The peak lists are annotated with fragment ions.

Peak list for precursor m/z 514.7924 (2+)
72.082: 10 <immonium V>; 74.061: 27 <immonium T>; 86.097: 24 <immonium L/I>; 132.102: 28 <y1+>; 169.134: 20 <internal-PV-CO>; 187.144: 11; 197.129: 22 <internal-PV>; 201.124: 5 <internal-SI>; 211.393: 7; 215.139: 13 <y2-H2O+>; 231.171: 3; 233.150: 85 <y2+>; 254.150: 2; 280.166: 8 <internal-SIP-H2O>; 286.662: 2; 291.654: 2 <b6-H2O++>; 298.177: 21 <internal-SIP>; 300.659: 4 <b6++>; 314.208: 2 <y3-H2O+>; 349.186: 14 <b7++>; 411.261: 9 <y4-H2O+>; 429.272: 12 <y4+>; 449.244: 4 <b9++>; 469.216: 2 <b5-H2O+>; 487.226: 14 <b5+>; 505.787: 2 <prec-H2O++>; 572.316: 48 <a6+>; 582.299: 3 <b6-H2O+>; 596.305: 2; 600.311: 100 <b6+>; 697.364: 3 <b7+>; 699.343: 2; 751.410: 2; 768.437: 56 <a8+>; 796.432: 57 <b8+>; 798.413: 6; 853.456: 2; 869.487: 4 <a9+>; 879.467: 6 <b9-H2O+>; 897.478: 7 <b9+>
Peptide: REGGSIPVTL (0.99)
Molecular formula: C44H77N13O15; Share of listed intensity explained: 94%; Bond coverage: 5 of 9; Protein match: Cytosolic non-specific dipeptidase (CNDP2, Q96KP4); Protein's organism: Homo sapiens

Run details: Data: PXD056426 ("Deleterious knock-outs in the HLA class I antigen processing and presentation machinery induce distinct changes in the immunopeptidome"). Origin (species): Homo sapiens. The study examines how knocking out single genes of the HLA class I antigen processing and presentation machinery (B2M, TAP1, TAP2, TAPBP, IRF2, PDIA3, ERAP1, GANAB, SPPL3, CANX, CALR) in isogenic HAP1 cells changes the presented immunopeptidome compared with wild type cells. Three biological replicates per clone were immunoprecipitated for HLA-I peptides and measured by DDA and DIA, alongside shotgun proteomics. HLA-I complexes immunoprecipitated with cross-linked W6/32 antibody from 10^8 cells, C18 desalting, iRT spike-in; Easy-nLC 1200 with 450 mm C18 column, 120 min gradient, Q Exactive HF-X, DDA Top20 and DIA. Sample details: strain: HAP1; material: cultured cells; extract: HLA class I immunopeptides (W6/32 immunoprecipitation). These peptides were analyzed without prior protease digestion. The spectra were recorded with HCD fragmentation.